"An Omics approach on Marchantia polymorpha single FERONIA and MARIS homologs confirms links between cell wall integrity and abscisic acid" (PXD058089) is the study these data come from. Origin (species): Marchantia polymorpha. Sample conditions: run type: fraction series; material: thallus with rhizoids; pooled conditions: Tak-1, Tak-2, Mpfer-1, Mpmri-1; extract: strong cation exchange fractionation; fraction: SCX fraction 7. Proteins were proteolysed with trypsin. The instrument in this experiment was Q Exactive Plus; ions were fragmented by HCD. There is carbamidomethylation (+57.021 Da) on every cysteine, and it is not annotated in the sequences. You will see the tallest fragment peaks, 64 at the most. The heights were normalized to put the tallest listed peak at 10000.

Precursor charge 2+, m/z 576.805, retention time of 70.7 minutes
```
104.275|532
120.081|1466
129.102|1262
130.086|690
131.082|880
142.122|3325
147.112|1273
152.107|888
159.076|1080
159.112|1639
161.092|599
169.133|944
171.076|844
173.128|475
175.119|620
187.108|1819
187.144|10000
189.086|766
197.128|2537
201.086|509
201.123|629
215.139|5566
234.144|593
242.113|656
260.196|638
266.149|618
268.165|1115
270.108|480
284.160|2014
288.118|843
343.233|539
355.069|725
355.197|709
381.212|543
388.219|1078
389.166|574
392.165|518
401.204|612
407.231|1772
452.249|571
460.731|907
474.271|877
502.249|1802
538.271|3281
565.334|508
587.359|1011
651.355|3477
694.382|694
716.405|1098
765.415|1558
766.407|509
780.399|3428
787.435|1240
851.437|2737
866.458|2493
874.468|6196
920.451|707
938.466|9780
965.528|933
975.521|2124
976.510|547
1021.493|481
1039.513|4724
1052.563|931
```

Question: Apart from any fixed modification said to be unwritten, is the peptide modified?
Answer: Yes. Reportable: oxidation on M8.

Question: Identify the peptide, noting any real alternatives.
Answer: ITSAELMM(+15.99)LK
Estimated probability: 95%
Runners-up: none

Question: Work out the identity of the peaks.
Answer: y1-H2O (129.102), y1-NH3 (130.086), int(SA-CO) (131.082), y1 (147.112), int(SA) (159.076), int(TS-CO) (161.092), int(TS-H2O) (171.076), a2 (187.144), int(TS) (189.086), b2-H2O (197.128), int(AE) (201.086), b2 (215.139), y2 (260.196), int(SAE-H2O) (270.108), b3-H2O (284.160), int(SAE) (288.118), y3-CH4SO (343.233), b4-H2O (355.197), int(TSAE) (389.166), int(LMM(+15.99)) (392.165), int(SAEL) (401.204), y3 (407.231), y8-H2O^2 (460.731), y4-CH4SO (474.271), b5 (502.249), y4 (538.271), y5-CH4SO (587.359), y5 (651.355), y6 (780.399), y7-CH4SO (787.435), y7 (851.437), y8-CH4SO (874.468), y8-H2O (920.451), y8 (938.466), y9-CH4SO (975.521), y9-H2O (1021.493), y9 (1039.513)

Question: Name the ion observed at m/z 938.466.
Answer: Peak m/z 938.466 -> y8: the last 8 residues (SAELMMLK), charge 1+.

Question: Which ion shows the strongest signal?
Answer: The peak at m/z 187.144 is a2: the first 2 residues (IT), charge 1+, minus CO.

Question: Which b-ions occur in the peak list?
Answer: b2 and b5.

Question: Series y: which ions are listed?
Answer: y1, y2, y3, y4, y5, y6, y7, y8 and y9.